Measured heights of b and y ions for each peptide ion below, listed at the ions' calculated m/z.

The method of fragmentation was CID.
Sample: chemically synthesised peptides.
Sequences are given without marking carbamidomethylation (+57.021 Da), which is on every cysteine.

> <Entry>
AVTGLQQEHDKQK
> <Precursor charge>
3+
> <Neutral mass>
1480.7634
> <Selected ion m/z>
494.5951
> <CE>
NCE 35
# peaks
mz 1207.607, I 1, ion b_11
mz 1040.512, I 1, ion y_8
mz 912.453, I 1, ion y_7
mz 827.426, I 1, ion b_8
mz 784.395, I 6, ion y_6
mz 705.870, I 9, ion y_12++
mz 698.383, I 3, ion b_7
mz 668.336, I 25, ion b_12++
mz 656.336, I 1000, ion y_11++
mz 605.812, I 131, ion y_10++
mz 604.307, I 9, ion b_11++
mz 577.302, I 31, ion y_9++
mz 570.325, I 7, ion b_6
mz 540.259, I 4, ion b_10++
mz 520.760, I 23, ion y_8++
mz 518.293, I 3, ion y_4
mz 482.746, I 395, ion b_9++
mz 456.730, I 12, ion y_7++
mz 442.266, I 14, ion b_5
mz 403.266, I 9, ion y_3
mz 392.701, I 5, ion y_6++
mz 329.182, I 7, ion b_4
mz 328.180, I 4, ion y_5++
mz 275.171, I 2, ion y_2
mz 272.160, I 15, ion b_3
mz 202.137, I 1, ion y_3++
mz 171.113, I 39, ion b_2
mz 147.113, I 2, ion y_1

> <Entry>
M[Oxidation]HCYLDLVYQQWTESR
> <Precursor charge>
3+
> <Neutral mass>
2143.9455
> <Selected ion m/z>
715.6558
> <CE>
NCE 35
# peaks
mz 1339.581, I 26, ion b_10
mz 1309.654, I 10, ion y_10
mz 1211.522, I 148, ion b_9
mz 1196.569, I 58, ion y_9
mz 1097.501, I 265, ion y_8
mz 1048.459, I 756, ion b_8
mz 999.462, I 141, ion y_15++
mz 985.924, I 240, ion b_15++
mz 949.391, I 373, ion b_7
mz 942.408, I 611, ion b_14++
mz 934.438, I 555, ion y_7
mz 877.887, I 686, ion b_13++
mz 836.307, I 216, ion b_6
mz 827.363, I 864, ion b_12++
mz 806.379, I 702, ion y_6
mz 769.386, I 45, ion y_12++
mz 734.323, I 619, ion b_11++
mz 721.280, I 20, ion b_5
mz 678.321, I 1000, ion y_5
mz 670.294, I 851, ion b_10++
mz 655.330, I 241, ion y_10++
mz 606.265, I 596, ion b_9++
mz 549.254, I 378, ion y_8++
mz 524.733, I 595, ion b_8++
mz 492.241, I 615, ion y_4
mz 475.199, I 258, ion b_7++
mz 445.132, I 90, ion b_3
mz 391.194, I 99, ion y_3
mz 361.143, I 58, ion b_5++
mz 285.102, I 45, ion b_2
mz 262.151, I 169, ion y_2
mz 246.624, I 76, ion y_4++

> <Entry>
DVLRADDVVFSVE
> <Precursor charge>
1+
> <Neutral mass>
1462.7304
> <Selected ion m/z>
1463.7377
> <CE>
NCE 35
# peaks
mz 1348.711, I 1000, ion y_12
mz 1316.684, I 260, ion b_12
mz 1249.642, I 68, ion y_11
mz 1217.616, I 126, ion b_11
mz 1136.558, I 34, ion y_10
mz 1130.584, I 115, ion b_10
mz 983.516, I 63, ion b_9
mz 909.420, I 4, ion y_8
mz 884.447, I 72, ion b_8
mz 785.379, I 780, ion b_7
mz 670.352, I 516, ion b_6
mz 555.325, I 84, ion b_5
mz 484.288, I 47, ion b_4

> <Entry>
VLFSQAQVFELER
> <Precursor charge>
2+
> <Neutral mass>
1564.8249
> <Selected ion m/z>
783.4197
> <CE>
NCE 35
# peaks
mz 1391.721, I 106, ion b_12
mz 1353.680, I 168, ion y_11
mz 1262.678, I 140, ion b_11
mz 1206.611, I 396, ion y_10
mz 1149.594, I 155, ion b_10
mz 1119.579, I 195, ion y_9
mz 1020.551, I 174, ion b_9
mz 991.521, I 665, ion y_8
mz 920.484, I 485, ion y_7
mz 873.483, I 426, ion b_8
mz 792.425, I 325, ion y_6
mz 774.414, I 323, ion b_7
mz 733.886, I 75, ion y_12++
mz 693.357, I 846, ion y_5
mz 677.344, I 1000, ion y_11++
mz 646.356, I 183, ion b_6
mz 603.809, I 52, ion y_10++
mz 575.319, I 174, ion b_5
mz 560.293, I 37, ion y_9++
mz 546.288, I 352, ion y_4
mz 496.264, I 10, ion y_8++
mz 447.260, I 44, ion b_4
mz 417.246, I 200, ion y_3
mz 360.228, I 68, ion b_3
mz 304.162, I 112, ion y_2

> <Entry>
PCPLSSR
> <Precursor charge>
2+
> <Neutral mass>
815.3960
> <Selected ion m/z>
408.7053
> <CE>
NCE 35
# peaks
mz 719.350, I 28, ion y_6
mz 642.292, I 10, ion b_6
mz 559.320, I 1000, ion y_5
mz 555.260, I 12, ion b_5
mz 468.228, I 7, ion b_4
mz 462.267, I 13, ion y_4
mz 360.179, I 62, ion y_6++
mz 355.143, I 6, ion b_3
mz 349.183, I 17, ion y_3
mz 280.164, I 13, ion y_5++
mz 262.151, I 6, ion y_2
mz 258.091, I 463, ion b_2
mz 175.119, I 19, ion y_1

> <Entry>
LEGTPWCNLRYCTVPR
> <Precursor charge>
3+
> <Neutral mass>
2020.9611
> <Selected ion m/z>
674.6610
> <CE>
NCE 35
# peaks
mz 1338.641, I 1, ion y_10
mz 1071.493, I 4, ion b_9
mz 1064.567, I 4, ion y_8
mz 958.409, I 2, ion b_8
mz 954.946, I 27, ion y_15++
mz 951.483, I 9, ion y_7
mz 924.432, I 5, ion b_15++
mz 890.424, I 709, ion y_14++
mz 875.906, I 5, ion b_14++
mz 861.914, I 45, ion y_13++
mz 844.366, I 4, ion b_7
mz 826.371, I 10, ion b_13++
mz 811.390, I 1000, ion y_12++
mz 795.382, I 11, ion y_6
mz 775.848, I 3, ion b_12++
mz 762.864, I 47, ion y_11++
mz 684.335, I 3, ion b_6
mz 669.824, I 20, ion y_10++
mz 632.318, I 16, ion y_5
mz 614.301, I 10, ion b_10++
mz 589.809, I 28, ion y_9++
mz 532.787, I 13, ion y_8++
mz 498.256, I 6, ion b_5
mz 476.245, I 20, ion y_7++
mz 472.288, I 6, ion y_4
mz 401.203, I 63, ion b_4
mz 398.195, I 8, ion y_6++
mz 371.240, I 3, ion y_3
mz 300.155, I 14, ion b_3
mz 272.172, I 5, ion y_2
mz 243.134, I 63, ion b_2

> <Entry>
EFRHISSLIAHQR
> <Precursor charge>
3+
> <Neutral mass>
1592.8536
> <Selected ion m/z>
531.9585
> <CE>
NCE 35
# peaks
mz 1154.632, I 29, ion b_10
mz 1083.595, I 26, ion b_9
mz 1024.590, I 2, ion y_9
mz 970.510, I 82, ion b_8
mz 911.506, I 83, ion y_8
mz 857.426, I 45, ion b_7
mz 824.474, I 109, ion y_7
mz 770.394, I 48, ion b_6
mz 737.442, I 76, ion y_6
mz 732.913, I 47, ion y_12++
mz 710.378, I 105, ion b_12++
mz 683.362, I 97, ion b_5
mz 659.379, I 76, ion y_11++
mz 646.349, I 218, ion b_11++
mz 624.358, I 508, ion y_5
mz 581.328, I 39, ion y_10++
mz 577.819, I 204, ion b_10++
mz 570.278, I 116, ion b_4
mz 542.301, I 171, ion b_9++
mz 512.799, I 379, ion y_9++
mz 511.274, I 1000, ion y_4
mz 485.759, I 541, ion b_8++
mz 456.257, I 92, ion y_8++
mz 440.236, I 374, ion y_3
mz 433.219, I 88, ion b_3
mz 429.217, I 143, ion b_7++
mz 412.741, I 86, ion y_7++
mz 385.701, I 130, ion b_6++
mz 369.224, I 137, ion y_6++
mz 342.185, I 54, ion b_5++
mz 312.682, I 84, ion y_5++
mz 303.178, I 189, ion y_2
mz 285.643, I 43, ion b_4++
mz 277.118, I 27, ion b_2
mz 256.140, I 92, ion y_4++
mz 220.622, I 62, ion y_3++
mz 217.113, I 27, ion b_3++
mz 175.119, I 161, ion y_1
mz 152.092, I 1, ion y_2++

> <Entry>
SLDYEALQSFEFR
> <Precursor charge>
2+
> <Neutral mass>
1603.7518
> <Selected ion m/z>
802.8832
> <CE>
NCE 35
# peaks
mz 1430.647, I 98, ion b_12
mz 1404.643, I 127, ion y_11
mz 1289.616, I 87, ion y_10
mz 1283.579, I 258, ion b_11
mz 1154.536, I 163, ion b_10
mz 1126.553, I 255, ion y_9
mz 1007.468, I 290, ion b_9
mz 997.510, I 490, ion y_8
mz 926.473, I 458, ion y_7
mz 920.436, I 394, ion b_8
mz 813.389, I 732, ion y_6
mz 792.377, I 311, ion b_7
mz 702.825, I 82, ion y_11++
mz 685.330, I 1000, ion y_5
mz 679.293, I 241, ion b_6
mz 645.312, I 58, ion y_10++
mz 608.256, I 171, ion b_5
mz 598.298, I 466, ion y_4
mz 479.214, I 59, ion b_4
mz 451.230, I 424, ion y_3
mz 407.198, I 3, ion y_6++
mz 322.187, I 270, ion y_2
mz 316.150, I 72, ion b_3

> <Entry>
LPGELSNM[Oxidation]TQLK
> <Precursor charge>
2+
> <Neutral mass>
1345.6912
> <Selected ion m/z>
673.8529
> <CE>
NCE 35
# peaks
mz 1233.614, I 14, ion y_11
mz 1200.593, I 65, ion b_11
mz 1136.562, I 145, ion y_10
mz 1087.509, I 68, ion b_10
mz 1079.540, I 23, ion y_9
mz 959.450, I 12, ion b_9
mz 950.498, I 203, ion y_8
mz 858.403, I 21, ion b_8
mz 837.413, I 259, ion y_7
mz 750.381, I 86, ion y_6
mz 711.367, I 11, ion b_7
mz 636.339, I 31, ion y_5
mz 617.311, I 1000, ion y_11++
mz 597.324, I 15, ion b_6
mz 568.784, I 27, ion y_10++
mz 540.274, I 3, ion y_9++
mz 510.292, I 56, ion b_5
mz 489.303, I 39, ion y_4
mz 475.752, I 20, ion y_8++
mz 419.210, I 1, ion y_7++
mz 397.208, I 117, ion b_4
mz 388.255, I 9, ion y_3
mz 268.166, I 5, ion b_3
mz 260.197, I 25, ion y_2
mz 211.144, I 14, ion b_2

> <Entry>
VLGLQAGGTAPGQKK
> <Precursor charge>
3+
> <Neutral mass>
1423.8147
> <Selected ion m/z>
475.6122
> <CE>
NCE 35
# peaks
mz 914.505, I 1, ion y_10
mz 868.489, I 1, ion b_10
mz 843.468, I 1, ion y_9
mz 797.452, I 1, ion b_9
mz 786.447, I 1, ion y_8
mz 729.425, I 1, ion y_7
mz 696.404, I 1, ion b_8
mz 663.380, I 100, ion y_14++
mz 639.862, I 3, ion b_14++
mz 639.382, I 3, ion b_7
mz 628.378, I 2, ion y_6
mz 606.838, I 1000, ion y_13++
mz 582.361, I 3, ion b_6
mz 578.328, I 20, ion y_12++
mz 557.341, I 10, ion y_5
mz 521.786, I 39, ion y_11++
mz 511.324, I 2, ion b_5
mz 460.288, I 3, ion y_4
mz 457.756, I 28, ion y_10++
mz 422.238, I 7, ion y_9++
mz 403.266, I 1, ion y_3
mz 393.727, I 1, ion y_8++
mz 383.265, I 9, ion b_4
mz 365.216, I 1, ion y_7++
mz 279.174, I 3, ion y_5++
mz 275.208, I 1, ion y_2
mz 270.181, I 9, ion b_3
mz 213.160, I 81, ion b_2
mz 147.113, I 1, ion y_1

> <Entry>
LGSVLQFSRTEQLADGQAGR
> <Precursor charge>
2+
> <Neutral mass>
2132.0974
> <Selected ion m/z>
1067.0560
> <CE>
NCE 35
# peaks
mz 1958.993, I 20, ion b_19
mz 1901.972, I 4, ion b_18
mz 1830.934, I 10, ion b_17
mz 1663.815, I 1, ion y_15
mz 1645.854, I 1000, ion b_15
mz 1535.756, I 1, ion y_14
mz 1530.828, I 60, ion b_14
mz 1459.790, I 50, ion b_13
mz 1346.706, I 55, ion b_12
mz 1301.656, I 6, ion y_12
mz 1218.648, I 154, ion b_11
mz 1145.555, I 79, ion y_11
mz 1089.605, I 12, ion b_10
mz 1010.514, I 9, ion y_19++
mz 988.557, I 46, ion b_9
mz 982.003, I 30, ion y_18++
mz 951.489, I 6, ion b_18++
mz 938.487, I 19, ion y_17++
mz 915.971, I 114, ion b_17++
mz 915.464, I 114, ion y_9
mz 851.942, I 7, ion b_16++
mz 832.456, I 16, ion b_8
mz 832.411, I 16, ion y_15++
mz 787.406, I 39, ion y_8
mz 768.382, I 12, ion y_14++
mz 745.424, I 7, ion b_7
mz 730.399, I 4, ion b_13++
mz 674.322, I 44, ion y_7
mz 673.857, I 3, ion b_12++
mz 651.331, I 7, ion y_12++
mz 609.828, I 3, ion b_11++
mz 603.284, I 36, ion y_6
mz 598.356, I 5, ion b_6
mz 573.281, I 5, ion y_11++
mz 488.258, I 841, ion y_5
mz 470.297, I 18, ion b_5
mz 431.236, I 8, ion y_4
mz 357.213, I 4, ion b_4
mz 303.178, I 5, ion y_3

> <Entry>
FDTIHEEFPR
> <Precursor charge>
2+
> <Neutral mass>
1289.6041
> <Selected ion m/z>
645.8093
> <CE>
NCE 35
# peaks
mz 1143.543, I 7, ion y_9
mz 1116.500, I 10, ion b_9
mz 1028.516, I 66, ion y_8
mz 1019.447, I 115, ion b_8
mz 927.468, I 110, ion y_7
mz 872.378, I 155, ion b_7
mz 814.384, I 1000, ion y_6
mz 743.336, I 103, ion b_6
mz 677.325, I 502, ion y_5
mz 614.293, I 177, ion b_5
mz 572.275, I 135, ion y_9++
mz 558.753, I 1, ion b_9++
mz 548.283, I 227, ion y_4
mz 514.762, I 531, ion y_8++
mz 510.227, I 1, ion b_8++
mz 477.234, I 21, ion b_4
mz 464.238, I 91, ion y_7++
mz 419.240, I 208, ion y_3
mz 407.696, I 439, ion y_6++
mz 364.150, I 154, ion b_3
mz 339.166, I 1, ion y_5++
mz 272.172, I 81, ion y_2
mz 263.103, I 73, ion b_2

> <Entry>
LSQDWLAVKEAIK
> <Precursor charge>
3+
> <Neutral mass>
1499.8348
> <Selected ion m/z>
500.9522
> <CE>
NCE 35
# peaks
mz 1241.652, I 2, ion b_11
mz 1172.667, I 1, ion y_10
mz 1170.615, I 1, ion b_10
mz 1057.641, I 5, ion y_9
mz 1041.573, I 1, ion b_9
mz 913.478, I 3, ion b_8
mz 871.561, I 5, ion y_8
mz 814.409, I 5, ion b_7
mz 758.477, I 22, ion y_7
mz 743.372, I 7, ion b_6
mz 694.383, I 793, ion y_12++
mz 687.440, I 20, ion y_6
mz 677.872, I 22, ion b_12++
mz 650.867, I 1000, ion y_11++
mz 630.288, I 14, ion b_5
mz 621.330, I 7, ion b_11++
mz 588.372, I 57, ion y_5
mz 586.837, I 243, ion y_10++
mz 585.811, I 6, ion b_10++
mz 529.324, I 108, ion y_9++
mz 521.290, I 3, ion b_9++
mz 460.277, I 11, ion y_4
mz 444.209, I 24, ion b_4
mz 436.284, I 13, ion y_8++
mz 379.742, I 27, ion y_7++
mz 344.224, I 11, ion y_6++
mz 331.234, I 14, ion y_3
mz 329.182, I 5, ion b_3
mz 294.689, I 4, ion y_5++
mz 260.197, I 5, ion y_2
mz 230.642, I 1, ion y_4++
mz 201.123, I 89, ion b_2
mz 166.121, I 1, ion y_3++
mz 147.113, I 3, ion y_1

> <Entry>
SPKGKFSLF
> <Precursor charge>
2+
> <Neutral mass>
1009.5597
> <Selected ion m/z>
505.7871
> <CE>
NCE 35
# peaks
mz 923.535, I 2, ion y_8
mz 845.488, I 83, ion b_8
mz 826.482, I 129, ion y_7
mz 732.404, I 73, ion b_7
mz 698.387, I 305, ion y_6
mz 645.372, I 67, ion b_6
mz 641.366, I 21, ion y_5
mz 513.271, I 11, ion y_4
mz 498.303, I 41, ion b_5
mz 462.271, I 266, ion y_8++
mz 423.248, I 387, ion b_8++
mz 413.745, I 1000, ion y_7++
mz 370.208, I 24, ion b_4
mz 366.706, I 23, ion b_7++
mz 366.202, I 15, ion y_3
mz 323.190, I 77, ion b_6++
mz 321.186, I 1, ion y_5++
mz 313.187, I 101, ion b_3
mz 279.170, I 133, ion y_2
mz 185.092, I 52, ion b_2
mz 166.086, I 103, ion y_1